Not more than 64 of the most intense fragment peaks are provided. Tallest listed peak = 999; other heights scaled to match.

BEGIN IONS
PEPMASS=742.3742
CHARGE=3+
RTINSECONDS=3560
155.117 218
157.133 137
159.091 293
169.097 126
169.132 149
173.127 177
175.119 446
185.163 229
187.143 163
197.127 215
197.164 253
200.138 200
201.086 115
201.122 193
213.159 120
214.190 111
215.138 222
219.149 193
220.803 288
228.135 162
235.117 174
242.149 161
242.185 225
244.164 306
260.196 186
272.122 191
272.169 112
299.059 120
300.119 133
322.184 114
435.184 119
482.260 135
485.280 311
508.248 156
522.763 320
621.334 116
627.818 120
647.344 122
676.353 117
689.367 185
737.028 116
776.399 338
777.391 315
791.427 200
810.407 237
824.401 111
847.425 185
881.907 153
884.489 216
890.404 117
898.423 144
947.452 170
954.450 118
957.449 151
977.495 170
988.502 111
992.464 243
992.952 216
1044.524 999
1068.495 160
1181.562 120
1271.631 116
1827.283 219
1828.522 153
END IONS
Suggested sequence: KIAAEYYDNLPHYNSWIK
Chance of being right: 0.99
Modified residues: none; Formula: C105H149N25O29; Monoisotopic mass: 2224.0953 Da; Error: +2.5 ppm; Bonds covered: 10 of 17; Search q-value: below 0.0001; Protein's organism: Homo sapiens; Observed mass: 2224.101 Da; Order taken from the database: K1-I2, A3-Y6, Y7-D8, N14-S15, I17-K18
Peak annotations:
mz,ion
260.196,y2
647.344,y5
810.407,y6
947.452,y7
1044.524,y8
522.763,y8²⁺
1271.631,y10
992.464,y16²⁺
242.185,b2
676.353,b6
954.450,b8
1068.495,b9
1181.562,b10
890.404,b15²⁺
627.818,y10-NH3²⁺
881.907,b15-NH3²⁺
214.190,a2
272.122,internal AAE
435.184,internal AAEY
159.091,imm W

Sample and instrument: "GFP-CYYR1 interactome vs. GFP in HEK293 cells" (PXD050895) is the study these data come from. Sample from Homo sapiens. Enzyme: trypsin. Acquired on Q Exactive HF-X with HCD.